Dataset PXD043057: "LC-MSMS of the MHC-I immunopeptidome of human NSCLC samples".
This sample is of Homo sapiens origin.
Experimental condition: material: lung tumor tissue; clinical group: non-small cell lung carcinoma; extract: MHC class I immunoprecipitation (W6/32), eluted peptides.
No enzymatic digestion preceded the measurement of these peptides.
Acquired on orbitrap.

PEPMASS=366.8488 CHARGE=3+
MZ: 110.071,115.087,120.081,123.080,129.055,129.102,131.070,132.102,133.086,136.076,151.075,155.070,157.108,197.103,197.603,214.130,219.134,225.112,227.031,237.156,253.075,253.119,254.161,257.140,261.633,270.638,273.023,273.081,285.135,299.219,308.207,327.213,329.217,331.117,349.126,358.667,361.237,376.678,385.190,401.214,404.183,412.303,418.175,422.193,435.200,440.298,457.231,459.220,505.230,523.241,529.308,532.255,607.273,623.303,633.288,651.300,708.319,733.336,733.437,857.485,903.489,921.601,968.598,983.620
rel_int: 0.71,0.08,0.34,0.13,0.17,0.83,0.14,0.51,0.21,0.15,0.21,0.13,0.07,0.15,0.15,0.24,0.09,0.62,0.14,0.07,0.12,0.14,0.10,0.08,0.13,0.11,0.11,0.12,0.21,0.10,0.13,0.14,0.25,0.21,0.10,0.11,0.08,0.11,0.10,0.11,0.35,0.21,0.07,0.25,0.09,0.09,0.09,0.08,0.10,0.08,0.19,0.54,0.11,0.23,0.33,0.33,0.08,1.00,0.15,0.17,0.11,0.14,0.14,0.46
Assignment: HFHTQTQSL
Conf.: 99%
Elemental formula: C48H71N15O15; Precursor error: -0.8 ppm; Explained intensity: 30%; Backbone bonds with an ion: 7 of 8; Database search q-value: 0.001; Protein match: RNA/RNP complex-1-interacting phosphatase (DUSP11, O75319); Protein's organism: Homo sapiens
Explained peaks: 110.071 = immonium H | 132.102 = y1 | 404.183 = b3-H2O | 120.081 = immonium F | 633.288 = b5-H2O | 651.300 = b5 | 422.193 = b3 | 623.303 = a5 | 285.135 = b2 | 253.119 = b4-H2O++ | 376.678 = b6++ | 505.230 = b4-H2O | 219.134 = y2 | 257.140 = a2 | 459.220 = internal TQTQ | 523.241 = b4